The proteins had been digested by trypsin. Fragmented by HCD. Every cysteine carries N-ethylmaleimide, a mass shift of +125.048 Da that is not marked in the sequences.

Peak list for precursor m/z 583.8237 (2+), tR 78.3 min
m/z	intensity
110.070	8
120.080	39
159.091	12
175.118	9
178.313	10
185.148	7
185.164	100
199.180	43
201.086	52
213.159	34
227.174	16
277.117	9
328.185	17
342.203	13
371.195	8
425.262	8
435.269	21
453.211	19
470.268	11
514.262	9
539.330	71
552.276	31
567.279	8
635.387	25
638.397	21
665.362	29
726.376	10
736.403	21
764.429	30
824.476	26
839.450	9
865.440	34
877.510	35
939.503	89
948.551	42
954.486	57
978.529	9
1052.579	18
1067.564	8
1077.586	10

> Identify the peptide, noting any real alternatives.
VIDISHVLAEA (secure)

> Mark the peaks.
726.376 y7 | 839.450 y8 | 954.486 y9 | 1067.564 y10 | 213.159 b2 | 328.185 b3 | 665.362 b6 | 764.429 b7 | 877.510 b8 | 948.551 b9 | 1077.586 b10 | 201.086 y2-H2O | 185.164 a2 | 342.203 int. IDI | 110.070 imm(H)

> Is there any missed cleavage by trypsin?
None present.

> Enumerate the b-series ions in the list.
b2, b3, b6, b7, b8, b9 and b10.

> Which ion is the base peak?
The ion at m/z 185.164 is a2, corresponding to the first 2 residues (VI), charge 1+, minus CO.

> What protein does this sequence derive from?
ribose-phosphate diphosphokinase (Rt10032_c14g5342, A0A511KN46, Rhodotorula toruloides), residues 311 to 321 (not unique: other genes encoding it, 3).